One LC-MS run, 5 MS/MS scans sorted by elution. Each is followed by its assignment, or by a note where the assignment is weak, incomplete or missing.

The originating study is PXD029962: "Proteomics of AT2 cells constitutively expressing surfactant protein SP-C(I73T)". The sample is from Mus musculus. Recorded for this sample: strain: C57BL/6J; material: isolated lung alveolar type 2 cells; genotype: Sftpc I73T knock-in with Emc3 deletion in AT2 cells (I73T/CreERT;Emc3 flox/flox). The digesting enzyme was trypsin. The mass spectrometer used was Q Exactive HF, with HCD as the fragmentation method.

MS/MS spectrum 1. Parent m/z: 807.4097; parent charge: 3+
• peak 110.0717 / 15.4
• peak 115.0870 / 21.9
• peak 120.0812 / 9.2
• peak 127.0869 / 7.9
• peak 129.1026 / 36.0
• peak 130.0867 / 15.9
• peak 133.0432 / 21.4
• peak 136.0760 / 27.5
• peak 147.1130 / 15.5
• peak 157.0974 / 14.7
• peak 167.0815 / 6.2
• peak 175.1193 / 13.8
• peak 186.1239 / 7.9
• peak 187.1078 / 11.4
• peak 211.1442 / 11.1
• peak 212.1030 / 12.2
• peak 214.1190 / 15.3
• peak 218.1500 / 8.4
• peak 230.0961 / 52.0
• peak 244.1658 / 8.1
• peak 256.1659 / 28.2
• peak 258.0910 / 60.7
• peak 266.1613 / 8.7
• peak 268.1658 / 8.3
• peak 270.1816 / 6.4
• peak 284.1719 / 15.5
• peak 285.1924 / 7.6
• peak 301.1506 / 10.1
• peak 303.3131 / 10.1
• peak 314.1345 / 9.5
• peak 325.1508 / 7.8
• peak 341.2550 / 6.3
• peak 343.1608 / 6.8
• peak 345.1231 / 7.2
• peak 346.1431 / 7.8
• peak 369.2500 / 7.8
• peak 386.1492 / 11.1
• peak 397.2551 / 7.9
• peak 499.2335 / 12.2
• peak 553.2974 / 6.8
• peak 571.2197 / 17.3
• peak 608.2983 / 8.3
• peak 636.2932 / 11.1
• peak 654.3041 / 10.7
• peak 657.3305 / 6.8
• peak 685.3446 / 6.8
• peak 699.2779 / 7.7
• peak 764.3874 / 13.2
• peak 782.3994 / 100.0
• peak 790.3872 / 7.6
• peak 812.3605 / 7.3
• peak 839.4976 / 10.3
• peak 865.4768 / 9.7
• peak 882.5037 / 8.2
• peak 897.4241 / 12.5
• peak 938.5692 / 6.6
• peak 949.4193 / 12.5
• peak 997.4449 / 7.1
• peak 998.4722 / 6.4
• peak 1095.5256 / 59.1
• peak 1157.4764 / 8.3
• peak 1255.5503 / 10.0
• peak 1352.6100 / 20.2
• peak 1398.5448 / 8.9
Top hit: VGVIK(carb)EVNVSPC(cam)PTDPC(cam)QLHK
Est. probability: 0.75
Not ruled out: something unlisted, 0.25
Fragment annotation:
• peak 110.0717 / 15.4 <imm H>
• peak 115.0870 / 21.9 <?>
• peak 120.0812 / 9.2 <?>
• peak 127.0869 / 7.9 <?>
• peak 129.1026 / 36.0 <a2>
• peak 130.0867 / 15.9 <y1-NH3>
• peak 133.0432 / 21.4 <imm C(cam)>
• peak 136.0760 / 27.5 <?>
• peak 147.1130 / 15.5 <y1>
• peak 157.0974 / 14.7 <b2>
• peak 167.0815 / 6.2 <?>
• peak 175.1193 / 13.8 <?>
• peak 186.1239 / 7.9 <int(VN-CO)>
• peak 187.1078 / 11.4 <int(VS)>
• peak 211.1442 / 11.1 <?>
• peak 212.1030 / 12.2 <?>
• peak 214.1190 / 15.3 <int(VN)>
• peak 218.1500 / 8.4 <?>
• peak 230.0961 / 52.0 <int(PC(cam)-CO)>
• peak 244.1658 / 8.1 <?>
• peak 256.1659 / 28.2 <b3>
• peak 258.0910 / 60.7 <int(PC(cam))>
• peak 266.1613 / 8.7 <y2-H2O>
• peak 268.1658 / 8.3 <?>
• peak 270.1816 / 6.4 <int(GVI)>
• peak 284.1719 / 15.5 <y2>
• peak 285.1924 / 7.6 <int(IK(carb))>
• peak 301.1506 / 10.1 <int(K(carb)E)>
• peak 303.3131 / 10.1 <?>
• peak 314.1345 / 9.5 <int(PTD)>
• peak 325.1508 / 7.8 <int(EVN-H2O)>
• peak 341.2550 / 6.3 <a4>
• peak 343.1608 / 6.8 <int(EVN)>
• peak 345.1231 / 7.2 <int(SPC(cam))>
• peak 346.1431 / 7.8 <?>
• peak 369.2500 / 7.8 <b4>
• peak 386.1492 / 11.1 <int(PC(cam)Q)>
• peak 397.2551 / 7.9 <y3>
• peak 499.2335 / 12.2 <int(PC(cam)QL)>
• peak 553.2974 / 6.8 <?>
• peak 571.2197 / 17.3 <int(PC(cam)PTD)>
• peak 608.2983 / 8.3 <?>
• peak 636.2932 / 11.1 <int(PC(cam)QLH)>
• peak 654.3041 / 10.7 <?>
• peak 657.3305 / 6.8 <?>
• peak 685.3446 / 6.8 <y5>
• peak 699.2779 / 7.7 <int(PTDPC(cam)Q)>
• peak 764.3874 / 13.2 <?>
• peak 782.3994 / 100.0 <y6>
• peak 790.3872 / 7.6 <?>
• peak 812.3605 / 7.3 <?>
• peak 839.4976 / 10.3 <?>
• peak 865.4768 / 9.7 <b8-NH3>
• peak 882.5037 / 8.2 <b8>
• peak 897.4241 / 12.5 <y7>
• peak 938.5692 / 6.6 <?>
• peak 949.4193 / 12.5 <?>
• peak 997.4449 / 7.1 <?>
• peak 998.4722 / 6.4 <y8>
• peak 1095.5256 / 59.1 <y9>
• peak 1157.4764 / 8.3 <?>
• peak 1255.5503 / 10.0 <y10>
• peak 1352.6100 / 20.2 <y11>
• peak 1398.5448 / 8.9 <?>

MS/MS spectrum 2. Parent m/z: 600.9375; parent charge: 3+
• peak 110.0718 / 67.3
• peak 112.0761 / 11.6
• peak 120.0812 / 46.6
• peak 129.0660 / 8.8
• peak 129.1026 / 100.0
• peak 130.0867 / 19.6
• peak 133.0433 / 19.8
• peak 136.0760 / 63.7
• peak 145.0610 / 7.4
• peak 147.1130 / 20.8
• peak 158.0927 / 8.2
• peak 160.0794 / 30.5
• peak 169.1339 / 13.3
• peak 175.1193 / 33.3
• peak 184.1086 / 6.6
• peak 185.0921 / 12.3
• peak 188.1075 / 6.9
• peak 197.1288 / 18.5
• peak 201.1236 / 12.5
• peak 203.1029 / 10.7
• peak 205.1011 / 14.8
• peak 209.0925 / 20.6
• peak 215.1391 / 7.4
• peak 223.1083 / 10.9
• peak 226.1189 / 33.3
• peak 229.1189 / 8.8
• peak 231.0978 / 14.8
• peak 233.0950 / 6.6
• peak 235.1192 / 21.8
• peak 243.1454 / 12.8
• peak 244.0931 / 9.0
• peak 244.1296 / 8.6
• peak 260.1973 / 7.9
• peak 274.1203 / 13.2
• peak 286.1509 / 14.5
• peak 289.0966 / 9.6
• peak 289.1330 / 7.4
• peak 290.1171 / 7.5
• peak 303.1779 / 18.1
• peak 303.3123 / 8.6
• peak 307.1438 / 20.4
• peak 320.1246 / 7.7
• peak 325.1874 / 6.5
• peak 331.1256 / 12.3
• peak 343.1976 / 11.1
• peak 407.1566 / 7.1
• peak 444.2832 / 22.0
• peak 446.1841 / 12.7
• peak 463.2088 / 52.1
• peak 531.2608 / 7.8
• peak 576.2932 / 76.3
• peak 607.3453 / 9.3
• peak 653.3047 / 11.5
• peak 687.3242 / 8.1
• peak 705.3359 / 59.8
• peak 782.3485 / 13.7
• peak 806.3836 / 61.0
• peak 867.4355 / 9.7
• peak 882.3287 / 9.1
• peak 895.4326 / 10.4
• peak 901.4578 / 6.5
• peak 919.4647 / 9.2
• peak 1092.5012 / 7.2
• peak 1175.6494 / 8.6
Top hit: MTN(deam)GFSGADLTEIC(cam)QR
Est. probability: 0.90
Modifications: deamidation on N3 and carbamidomethylation on C14
Fragment annotation:
• peak 110.0718 / 67.3 <?>
• peak 112.0761 / 11.6 <?>
• peak 120.0812 / 46.6 <imm F>
• peak 129.0660 / 8.8 <?>
• peak 129.1026 / 100.0 <?>
• peak 130.0867 / 19.6 <?>
• peak 133.0433 / 19.8 <imm C(cam)>
• peak 136.0760 / 63.7 <?>
• peak 145.0610 / 7.4 <?>
• peak 147.1130 / 20.8 <?>
• peak 158.0927 / 8.2 <y1-NH3>
• peak 160.0794 / 30.5 <?>
• peak 169.1339 / 13.3 <?>
• peak 175.1193 / 33.3 <y1>
• peak 184.1086 / 6.6 <?>
• peak 185.0921 / 12.3 <?>
• peak 188.1075 / 6.9 <?>
• peak 197.1288 / 18.5 <?>
• peak 201.1236 / 12.5 <?>
• peak 203.1029 / 10.7 <?>
• peak 205.1011 / 14.8 <a2>
• peak 209.0925 / 20.6 <?>
• peak 215.1391 / 7.4 <?>
• peak 223.1083 / 10.9 <?>
• peak 226.1189 / 33.3 <?>
• peak 229.1189 / 8.8 <?>
• peak 231.0978 / 14.8 <?>
• peak 233.0950 / 6.6 <b2>
• peak 235.1192 / 21.8 <?>
• peak 243.1454 / 12.8 <?>
• peak 244.0931 / 9.0 <int(GAD)>
• peak 244.1296 / 8.6 <?>
• peak 260.1973 / 7.9 <?>
• peak 274.1203 / 13.2 <?>
• peak 286.1509 / 14.5 <y2-NH3>
• peak 289.0966 / 9.6 <?>
• peak 289.1330 / 7.4 <?>
• peak 290.1171 / 7.5 <?>
• peak 303.1779 / 18.1 <y2>
• peak 303.3123 / 8.6 <?>
• peak 307.1438 / 20.4 <?>
• peak 320.1246 / 7.7 <a3>
• peak 325.1874 / 6.5 <?>
• peak 331.1256 / 12.3 <int(SGAD)>
• peak 343.1976 / 11.1 <?>
• peak 407.1566 / 7.1 <int(N(deam)GFS)>
• peak 444.2832 / 22.0 <?>
• peak 446.1841 / 12.7 <y3-NH3>
• peak 463.2088 / 52.1 <y3>
• peak 531.2608 / 7.8 <?>
• peak 576.2932 / 76.3 <y4>
• peak 607.3453 / 9.3 <?>
• peak 653.3047 / 11.5 <?>
• peak 687.3242 / 8.1 <y5-H2O>
• peak 705.3359 / 59.8 <y5>
• peak 782.3485 / 13.7 <?>
• peak 806.3836 / 61.0 <y6>
• peak 867.4355 / 9.7 <?>
• peak 882.3287 / 9.1 <b9>
• peak 895.4326 / 10.4 <?>
• peak 901.4578 / 6.5 <y7-H2O>
• peak 919.4647 / 9.2 <y7>
• peak 1092.5012 / 7.2 <?>
• peak 1175.6494 / 8.6 <?>

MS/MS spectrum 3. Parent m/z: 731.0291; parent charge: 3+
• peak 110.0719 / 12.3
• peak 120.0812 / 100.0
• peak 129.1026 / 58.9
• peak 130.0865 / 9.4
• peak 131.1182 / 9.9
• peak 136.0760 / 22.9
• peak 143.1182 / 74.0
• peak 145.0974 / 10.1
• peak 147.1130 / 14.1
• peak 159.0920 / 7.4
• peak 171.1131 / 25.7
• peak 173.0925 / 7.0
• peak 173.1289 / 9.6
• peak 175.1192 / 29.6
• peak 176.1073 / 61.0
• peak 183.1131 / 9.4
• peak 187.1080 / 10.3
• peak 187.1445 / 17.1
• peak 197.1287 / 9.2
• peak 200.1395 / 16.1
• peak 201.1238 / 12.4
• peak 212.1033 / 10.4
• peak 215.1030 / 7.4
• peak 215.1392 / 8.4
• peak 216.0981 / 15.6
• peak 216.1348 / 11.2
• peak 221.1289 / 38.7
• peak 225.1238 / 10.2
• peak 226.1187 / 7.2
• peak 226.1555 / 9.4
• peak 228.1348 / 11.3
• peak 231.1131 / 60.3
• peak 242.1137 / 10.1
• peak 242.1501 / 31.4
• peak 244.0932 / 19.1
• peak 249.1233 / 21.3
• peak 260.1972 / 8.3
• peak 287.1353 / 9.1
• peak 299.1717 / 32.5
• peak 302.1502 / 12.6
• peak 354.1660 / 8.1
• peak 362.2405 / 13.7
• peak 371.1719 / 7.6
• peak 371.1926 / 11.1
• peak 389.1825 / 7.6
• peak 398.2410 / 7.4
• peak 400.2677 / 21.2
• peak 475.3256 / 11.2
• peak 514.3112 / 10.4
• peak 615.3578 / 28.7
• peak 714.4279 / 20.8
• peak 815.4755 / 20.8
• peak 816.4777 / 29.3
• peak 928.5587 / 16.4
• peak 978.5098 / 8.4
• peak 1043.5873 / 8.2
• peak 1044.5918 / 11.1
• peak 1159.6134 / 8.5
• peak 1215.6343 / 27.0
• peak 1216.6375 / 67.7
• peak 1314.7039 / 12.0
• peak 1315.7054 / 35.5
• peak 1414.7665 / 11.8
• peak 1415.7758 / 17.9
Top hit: GIVDQSQQAYQEAFEISKK, carrying a sodium ion in place of a proton (+21.982 Da) at an undetermined site
Est. probability: 0.40
Not ruled out: something unlisted, 0.60
Fragment annotation:
• peak 110.0719 / 12.3 <?>
• peak 120.0812 / 100.0 <imm F>
• peak 129.1026 / 58.9 <y1-H2O>
• peak 130.0865 / 9.4 <y1-NH3>
• peak 131.1182 / 9.9 <?>
• peak 136.0760 / 22.9 <imm Y>
• peak 143.1182 / 74.0 <a2>
• peak 145.0974 / 10.1 <?>
• peak 147.1130 / 14.1 <y1>
• peak 159.0920 / 7.4 <?>
• peak 171.1131 / 25.7 <b2>
• peak 173.0925 / 7.0 <?>
• peak 173.1289 / 9.6 <?>
• peak 175.1192 / 29.6 <?>
• peak 176.1073 / 61.0 <?>
• peak 183.1131 / 9.4 <?>
• peak 187.1080 / 10.3 <?>
• peak 187.1445 / 17.1 <?>
• peak 197.1287 / 9.2 <?>
• peak 200.1395 / 16.1 <?>
• peak 201.1238 / 12.4 <?>
• peak 212.1033 / 10.4 <?>
• peak 215.1030 / 7.4 <?>
• peak 215.1392 / 8.4 <?>
• peak 216.0981 / 15.6 <?>
• peak 216.1348 / 11.2 <?>
• peak 221.1289 / 38.7 <?>
• peak 225.1238 / 10.2 <?>
• peak 226.1187 / 7.2 <?>
• peak 226.1555 / 9.4 <?>
• peak 228.1348 / 11.3 <?>
• peak 231.1131 / 60.3 <?>
• peak 242.1137 / 10.1 <?>
• peak 242.1501 / 31.4 <?>
• peak 244.0932 / 19.1 <?>
• peak 249.1233 / 21.3 <?>
• peak 260.1972 / 8.3 <?>
• peak 287.1353 / 9.1 <?>
• peak 299.1717 / 32.5 <?>
• peak 302.1502 / 12.6 <?>
• peak 354.1660 / 8.1 <?>
• peak 362.2405 / 13.7 <y3>
• peak 371.1719 / 7.6 <?>
• peak 371.1926 / 11.1 <?>
• peak 389.1825 / 7.6 <b4-H2O>
• peak 398.2410 / 7.4 <?>
• peak 400.2677 / 21.2 <?>
• peak 475.3256 / 11.2 <y4>
• peak 514.3112 / 10.4 <?>
• peak 615.3578 / 28.7 <?>
• peak 714.4279 / 20.8 <?>
• peak 815.4755 / 20.8 <?>
• peak 816.4777 / 29.3 <?>
• peak 928.5587 / 16.4 <?>
• peak 978.5098 / 8.4 <?>
• peak 1043.5873 / 8.2 <?>
• peak 1044.5918 / 11.1 <?>
• peak 1159.6134 / 8.5 <?>
• peak 1215.6343 / 27.0 <?>
• peak 1216.6375 / 67.7 <?>
• peak 1314.7039 / 12.0 <?>
• peak 1315.7054 / 35.5 <?>
• peak 1414.7665 / 11.8 <?>
• peak 1415.7758 / 17.9 <?>

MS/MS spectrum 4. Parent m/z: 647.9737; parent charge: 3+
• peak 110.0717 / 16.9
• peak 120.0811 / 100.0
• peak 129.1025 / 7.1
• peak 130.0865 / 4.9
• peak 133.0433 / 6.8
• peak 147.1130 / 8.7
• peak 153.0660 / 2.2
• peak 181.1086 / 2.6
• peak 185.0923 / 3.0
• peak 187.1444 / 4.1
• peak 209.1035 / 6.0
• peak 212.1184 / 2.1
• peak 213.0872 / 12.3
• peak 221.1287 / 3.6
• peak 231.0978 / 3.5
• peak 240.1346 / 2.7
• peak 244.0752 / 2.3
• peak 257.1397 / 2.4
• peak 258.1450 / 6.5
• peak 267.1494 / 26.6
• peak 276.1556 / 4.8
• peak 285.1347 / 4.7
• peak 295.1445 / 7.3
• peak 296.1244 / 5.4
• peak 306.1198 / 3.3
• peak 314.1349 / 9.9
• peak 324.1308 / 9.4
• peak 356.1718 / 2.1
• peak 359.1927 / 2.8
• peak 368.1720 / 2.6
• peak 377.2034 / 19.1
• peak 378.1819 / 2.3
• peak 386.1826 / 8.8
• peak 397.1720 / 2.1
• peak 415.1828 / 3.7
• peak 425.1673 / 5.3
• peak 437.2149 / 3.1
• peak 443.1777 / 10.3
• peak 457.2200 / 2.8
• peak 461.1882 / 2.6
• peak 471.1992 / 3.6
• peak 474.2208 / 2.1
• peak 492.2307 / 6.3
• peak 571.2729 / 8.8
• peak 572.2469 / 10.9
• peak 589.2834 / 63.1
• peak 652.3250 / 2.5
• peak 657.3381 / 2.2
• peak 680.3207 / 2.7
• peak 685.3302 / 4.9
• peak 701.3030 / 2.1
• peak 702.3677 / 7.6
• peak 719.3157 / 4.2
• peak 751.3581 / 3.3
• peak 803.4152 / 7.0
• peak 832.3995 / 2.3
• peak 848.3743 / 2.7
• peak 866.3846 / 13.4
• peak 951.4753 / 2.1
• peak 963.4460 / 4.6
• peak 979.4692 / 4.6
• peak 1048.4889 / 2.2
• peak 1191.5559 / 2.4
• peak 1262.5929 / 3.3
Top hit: LFTFHADFC(cam)TLPDTEK
Est. probability: 0.75
Not ruled out: something unlisted, 0.25
Fragment annotation:
• peak 110.0717 / 16.9 <imm H>
• peak 120.0811 / 100.0 <imm F>
• peak 129.1025 / 7.1 <y1-H2O>
• peak 130.0865 / 4.9 <y1-NH3>
• peak 133.0433 / 6.8 <imm C(cam)>
• peak 147.1130 / 8.7 <y1>
• peak 153.0660 / 2.2 <?>
• peak 181.1086 / 2.6 <int(HA-CO)>
• peak 185.0923 / 3.0 <int(PD-CO)>
• peak 187.1444 / 4.1 <?>
• peak 209.1035 / 6.0 <int(HA)>
• peak 212.1184 / 2.1 <?>
• peak 213.0872 / 12.3 <int(PD)>
• peak 221.1287 / 3.6 <?>
• peak 231.0978 / 3.5 <int(TE)>
• peak 240.1346 / 2.7 <?>
• peak 244.0752 / 2.3 <?>
• peak 257.1397 / 2.4 <int(FH-CO)>
• peak 258.1450 / 6.5 <y2-H2O>
• peak 267.1494 / 26.6 <?>
• peak 276.1556 / 4.8 <y2>
• peak 285.1347 / 4.7 <int(FH)>
• peak 295.1445 / 7.3 <y5++>
• peak 296.1244 / 5.4 <int(PDT-H2O)>
• peak 306.1198 / 3.3 <?>
• peak 314.1349 / 9.9 <int(PDT)>
• peak 324.1308 / 9.4 <int(HAD)>
• peak 356.1718 / 2.1 <int(FHA)>
• peak 359.1927 / 2.8 <b6++>
• peak 368.1720 / 2.6 <int(TFH-H2O)>
• peak 377.2034 / 19.1 <y3>
• peak 378.1819 / 2.3 <?>
• peak 386.1826 / 8.8 <int(TFH)>
• peak 397.1720 / 2.1 <?>
• peak 415.1828 / 3.7 <?>
• peak 425.1673 / 5.3 <?>
• peak 437.2149 / 3.1 <?>
• peak 443.1777 / 10.3 <int(PDTE)>
• peak 457.2200 / 2.8 <int(TFHA)>
• peak 461.1882 / 2.6 <?>
• peak 471.1992 / 3.6 <int(FHAD)>
• peak 474.2208 / 2.1 <y4-H2O>
• peak 492.2307 / 6.3 <y4>
• peak 571.2729 / 8.8 <y5-H2O>
• peak 572.2469 / 10.9 <?>
• peak 589.2834 / 63.1 <y5>
• peak 652.3250 / 2.5 <?>
• peak 657.3381 / 2.2 <?>
• peak 680.3207 / 2.7 <?>
• peak 685.3302 / 4.9 <?>
• peak 701.3030 / 2.1 <?>
• peak 702.3677 / 7.6 <y6>
• peak 719.3157 / 4.2 <?>
• peak 751.3581 / 3.3 <?>
• peak 803.4152 / 7.0 <y7>
• peak 832.3995 / 2.3 <b7>
• peak 848.3743 / 2.7 <?>
• peak 866.3846 / 13.4 <?>
• peak 951.4753 / 2.1 <a8>
• peak 963.4460 / 4.6 <y8>
• peak 979.4692 / 4.6 <b8>
• peak 1048.4889 / 2.2 <?>
• peak 1191.5559 / 2.4 <?>
• peak 1262.5929 / 3.3 <?>

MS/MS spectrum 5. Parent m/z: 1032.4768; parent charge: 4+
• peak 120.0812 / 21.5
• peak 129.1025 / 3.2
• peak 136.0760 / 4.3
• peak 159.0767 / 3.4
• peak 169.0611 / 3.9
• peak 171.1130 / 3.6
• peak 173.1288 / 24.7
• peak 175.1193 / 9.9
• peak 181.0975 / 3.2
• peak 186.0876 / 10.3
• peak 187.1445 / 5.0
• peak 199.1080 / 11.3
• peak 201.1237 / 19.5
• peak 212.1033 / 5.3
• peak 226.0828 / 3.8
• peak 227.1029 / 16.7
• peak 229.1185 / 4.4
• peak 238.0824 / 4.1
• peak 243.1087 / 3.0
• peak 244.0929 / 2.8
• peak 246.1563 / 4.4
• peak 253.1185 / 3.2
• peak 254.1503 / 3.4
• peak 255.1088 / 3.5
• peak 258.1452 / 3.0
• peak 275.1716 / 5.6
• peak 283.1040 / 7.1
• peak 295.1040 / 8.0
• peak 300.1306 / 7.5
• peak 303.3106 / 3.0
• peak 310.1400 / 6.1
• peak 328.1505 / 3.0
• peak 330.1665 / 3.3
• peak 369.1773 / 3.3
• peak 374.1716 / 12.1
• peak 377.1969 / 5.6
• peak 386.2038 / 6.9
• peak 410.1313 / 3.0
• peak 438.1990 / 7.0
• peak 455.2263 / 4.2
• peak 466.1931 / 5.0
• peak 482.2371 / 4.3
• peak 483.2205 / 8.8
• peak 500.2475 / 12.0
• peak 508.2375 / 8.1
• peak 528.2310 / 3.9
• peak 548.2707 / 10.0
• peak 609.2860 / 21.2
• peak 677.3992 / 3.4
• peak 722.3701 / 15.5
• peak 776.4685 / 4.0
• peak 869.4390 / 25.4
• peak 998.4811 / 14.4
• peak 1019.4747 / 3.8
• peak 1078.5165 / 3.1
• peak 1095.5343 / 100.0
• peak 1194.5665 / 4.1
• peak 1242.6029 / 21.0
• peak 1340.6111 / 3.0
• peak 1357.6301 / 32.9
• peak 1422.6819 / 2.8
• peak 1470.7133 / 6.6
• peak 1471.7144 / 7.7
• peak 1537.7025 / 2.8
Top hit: unknown